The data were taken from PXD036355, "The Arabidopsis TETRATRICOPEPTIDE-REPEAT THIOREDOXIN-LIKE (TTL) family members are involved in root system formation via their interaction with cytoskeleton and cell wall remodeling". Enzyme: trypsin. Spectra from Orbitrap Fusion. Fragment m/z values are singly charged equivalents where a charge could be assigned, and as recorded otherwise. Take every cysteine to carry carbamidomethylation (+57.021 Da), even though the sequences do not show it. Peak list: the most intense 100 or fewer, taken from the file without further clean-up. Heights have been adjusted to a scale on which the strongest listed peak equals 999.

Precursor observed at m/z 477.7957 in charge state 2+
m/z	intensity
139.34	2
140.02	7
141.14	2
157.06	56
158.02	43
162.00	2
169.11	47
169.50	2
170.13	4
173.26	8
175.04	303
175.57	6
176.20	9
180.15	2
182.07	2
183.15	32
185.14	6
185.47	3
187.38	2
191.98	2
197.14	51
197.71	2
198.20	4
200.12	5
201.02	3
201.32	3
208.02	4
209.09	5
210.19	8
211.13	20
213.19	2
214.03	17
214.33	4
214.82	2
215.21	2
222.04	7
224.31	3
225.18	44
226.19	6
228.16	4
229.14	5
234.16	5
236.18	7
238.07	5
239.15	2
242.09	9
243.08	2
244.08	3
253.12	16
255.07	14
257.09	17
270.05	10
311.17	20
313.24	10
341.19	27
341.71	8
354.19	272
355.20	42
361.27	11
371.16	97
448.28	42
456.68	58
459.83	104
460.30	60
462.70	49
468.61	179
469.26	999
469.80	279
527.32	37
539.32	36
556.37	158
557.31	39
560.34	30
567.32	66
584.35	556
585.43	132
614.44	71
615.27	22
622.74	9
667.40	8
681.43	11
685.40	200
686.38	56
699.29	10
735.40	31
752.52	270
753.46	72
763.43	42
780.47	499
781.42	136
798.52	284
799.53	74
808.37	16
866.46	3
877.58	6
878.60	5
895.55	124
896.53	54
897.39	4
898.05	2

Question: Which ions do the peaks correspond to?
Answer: 556.37 y5, 685.40 y6, 527.32 b4, 584.35 b5, 341.19 b6²⁺, 780.47 b7, 539.32 y5-NH3, 781.42 y7-NH3, 567.32 b5-NH3, 763.43 b7-NH3

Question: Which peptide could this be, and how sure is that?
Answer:
- RIQ[Deamidated]KGPVR (confidence 99%)

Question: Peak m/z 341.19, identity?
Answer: You are looking at b6²⁺ at m/z 341.19, which corresponds to the first 6 residues (RIQKGP), charge 2+.

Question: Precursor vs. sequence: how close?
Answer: theoretical_mz=477.7958; error=-0.2 ppm.